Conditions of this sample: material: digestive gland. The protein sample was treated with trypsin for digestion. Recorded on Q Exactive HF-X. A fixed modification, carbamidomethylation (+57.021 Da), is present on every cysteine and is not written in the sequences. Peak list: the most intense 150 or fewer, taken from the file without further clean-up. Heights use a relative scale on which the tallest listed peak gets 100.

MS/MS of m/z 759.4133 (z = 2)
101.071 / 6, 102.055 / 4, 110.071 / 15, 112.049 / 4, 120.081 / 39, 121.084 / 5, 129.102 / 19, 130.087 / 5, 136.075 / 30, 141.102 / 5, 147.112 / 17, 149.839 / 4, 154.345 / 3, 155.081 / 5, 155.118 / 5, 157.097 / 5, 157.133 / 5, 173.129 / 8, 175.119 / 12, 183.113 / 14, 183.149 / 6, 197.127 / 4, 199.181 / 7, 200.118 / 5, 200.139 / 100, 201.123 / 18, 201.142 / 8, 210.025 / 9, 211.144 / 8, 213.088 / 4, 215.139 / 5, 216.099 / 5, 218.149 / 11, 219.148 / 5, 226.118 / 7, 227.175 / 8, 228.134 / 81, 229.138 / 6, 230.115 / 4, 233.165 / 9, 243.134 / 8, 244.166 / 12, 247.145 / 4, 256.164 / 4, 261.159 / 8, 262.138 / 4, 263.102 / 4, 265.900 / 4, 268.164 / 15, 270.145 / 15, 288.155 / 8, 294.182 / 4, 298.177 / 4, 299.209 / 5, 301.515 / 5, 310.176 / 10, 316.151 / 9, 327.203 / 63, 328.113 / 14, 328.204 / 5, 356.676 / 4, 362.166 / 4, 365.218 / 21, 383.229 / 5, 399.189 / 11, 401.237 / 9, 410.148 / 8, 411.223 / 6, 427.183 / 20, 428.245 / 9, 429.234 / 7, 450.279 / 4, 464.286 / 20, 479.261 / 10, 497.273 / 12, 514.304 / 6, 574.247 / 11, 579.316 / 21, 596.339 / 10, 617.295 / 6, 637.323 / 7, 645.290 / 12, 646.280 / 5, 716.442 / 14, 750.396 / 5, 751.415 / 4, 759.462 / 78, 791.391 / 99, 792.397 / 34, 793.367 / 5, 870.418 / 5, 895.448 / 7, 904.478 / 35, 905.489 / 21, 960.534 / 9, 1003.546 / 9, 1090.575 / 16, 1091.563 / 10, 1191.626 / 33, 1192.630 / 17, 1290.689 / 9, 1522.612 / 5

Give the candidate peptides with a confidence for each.
- NLVTSVIPDDVFAK, probability 0.99

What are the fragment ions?
147.112 = y1, 218.149 = y2, 365.218 = y3, 464.286 = y4, 579.316 = y5, 791.391 = y7, 904.478 = y8, 1003.546 = y9, 1090.575 = y10, 1191.626 = y11, 1290.689 = y12, 228.134 = b2, 327.203 = b3, 428.245 = b4, 129.102 = y1-H2O, 130.087 = y1-NH3, 201.123 = y2-NH3, 310.176 = b3-NH3, 411.223 = b4-NH3, 497.273 = b5-H2O, 596.339 = b6-H2O, 200.139 = a2, 299.209 = a3, 183.149 = int IP-CO, 211.144 = int IP, 213.088 = int PD, 219.148 = int VF-CO, 247.145 = int VF, 270.145 = int VTS-H2O, 288.155 = int VTS, 328.113 = int PDD, 401.237 = int LVTS, 427.183 = int PDDV, 574.247 = int PDDVF, 645.290 = int PDDVFA, 120.081 = immonium F, 121.084 = immonium F 13C, 201.142 = a2 13C, 229.138 = b2 13C, 328.204 = b3 13C, 792.397 = y7 13C, 905.489 = y8 13C, 1192.630 = y11 13C

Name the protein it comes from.
ACB domain-containing protein (DPMN_176864, A0A9D4IK08, Dreissena polymorpha), residues 309 to 322.

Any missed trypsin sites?
Missed sites: 0.

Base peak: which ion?
What appears at m/z 200.139 is a2, namely the first 2 residues (NL), charge 1+, minus CO.